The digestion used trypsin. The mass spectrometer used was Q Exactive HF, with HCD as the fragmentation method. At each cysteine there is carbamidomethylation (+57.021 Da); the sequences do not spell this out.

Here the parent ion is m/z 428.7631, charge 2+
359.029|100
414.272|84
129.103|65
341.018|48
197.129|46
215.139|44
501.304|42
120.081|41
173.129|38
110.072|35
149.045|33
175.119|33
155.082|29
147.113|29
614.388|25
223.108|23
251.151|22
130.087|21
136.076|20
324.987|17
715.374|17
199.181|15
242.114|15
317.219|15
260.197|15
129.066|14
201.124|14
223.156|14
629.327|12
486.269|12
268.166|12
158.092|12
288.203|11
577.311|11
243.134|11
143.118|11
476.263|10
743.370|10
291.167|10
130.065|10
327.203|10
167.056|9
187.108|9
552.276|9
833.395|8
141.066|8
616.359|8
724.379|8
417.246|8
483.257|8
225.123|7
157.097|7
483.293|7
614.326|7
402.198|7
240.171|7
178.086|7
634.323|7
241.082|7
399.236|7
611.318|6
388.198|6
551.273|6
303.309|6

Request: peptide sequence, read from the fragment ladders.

Precursor: m/z 428.7631; charge: 2+; neutral mass: 855.512 Da.

With water plus a proton (19.018) as the starting point, the y ladder from the C-terminus reads:
y1 147.113: +128.095 = K
y2 260.197: +113.084 = L/I
y3 317.219: +57.022 = G
y4 414.272: +97.053 = P
y5 501.304: +87.032 = S
y6 614.388: +113.084 = L/I
From the last y ion up to MH+: 242.13 = perhaps E + L/I, or K + N (order unknown)

Result: [242.13 Da]LSPGLK, incomplete where a mass is shown. Each L may be isoleucine.

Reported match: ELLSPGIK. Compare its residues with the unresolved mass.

Gap 242.13 -> EL (242.127)
The peptide's calculated mass is 855.507 Da.

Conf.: 99%
Matched peaks:
y1 +K	147.113
y2 +I	260.197
y3 +G	317.219
y4 +P	414.272
y5 +S	501.304
y6 +L	614.388
b2 +EL	243.134
y1-H2O	129.103
y1-NH3	130.087
y5-H2O	483.293
b2-H2O	225.123
a2	215.139
int SPG	242.114
int PGI	268.166